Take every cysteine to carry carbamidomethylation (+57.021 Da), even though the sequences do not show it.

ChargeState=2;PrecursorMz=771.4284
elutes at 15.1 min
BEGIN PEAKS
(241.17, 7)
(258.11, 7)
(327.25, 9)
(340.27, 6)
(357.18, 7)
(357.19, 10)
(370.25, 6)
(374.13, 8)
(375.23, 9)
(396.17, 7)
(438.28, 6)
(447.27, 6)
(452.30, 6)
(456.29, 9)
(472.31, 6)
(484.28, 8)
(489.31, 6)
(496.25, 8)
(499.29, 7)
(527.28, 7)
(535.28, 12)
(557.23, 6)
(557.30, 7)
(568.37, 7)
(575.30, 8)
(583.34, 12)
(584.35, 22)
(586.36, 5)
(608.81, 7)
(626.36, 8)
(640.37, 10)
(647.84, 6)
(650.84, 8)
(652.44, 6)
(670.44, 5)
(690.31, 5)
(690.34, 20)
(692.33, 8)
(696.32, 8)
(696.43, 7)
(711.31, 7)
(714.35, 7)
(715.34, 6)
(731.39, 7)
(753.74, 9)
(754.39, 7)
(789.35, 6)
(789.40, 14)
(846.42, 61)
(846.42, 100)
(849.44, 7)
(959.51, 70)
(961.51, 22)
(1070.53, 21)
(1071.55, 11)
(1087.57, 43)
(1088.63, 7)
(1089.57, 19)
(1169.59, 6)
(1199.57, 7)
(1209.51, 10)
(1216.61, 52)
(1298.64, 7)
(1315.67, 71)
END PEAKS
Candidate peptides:
1. IIVEQLGVDEAEVK - 0.99
Mods: none | Chemical formula: C68H116N16O24 | Calculated monoisotopic mass: 1540.8348 Da | Precursor error: +4.8 ppm | Backbone bonds with an ion: 9 of 13 | Neutral mass: 1540.842 Da
Peaks accounted for: 357.18 -> int(VEQ); 375.23 -> y3; 535.28 -> y10-H2O²⁺; 557.30 -> y5-H2O; 575.30 -> y5; 583.34 -> b5; 608.81 -> y11²⁺; 690.34 -> y6; 696.43 -> b6; 789.40 -> y7; 846.42 -> y8; 959.51 -> y9; 1070.53 -> y10-NH3; 1087.57 -> y10; 1199.57 -> y11-NH3; 1216.61 -> y11; 1298.64 -> y12-NH3; 1315.67 -> y12

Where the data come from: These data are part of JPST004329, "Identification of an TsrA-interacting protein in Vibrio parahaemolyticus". Digested with trypsin.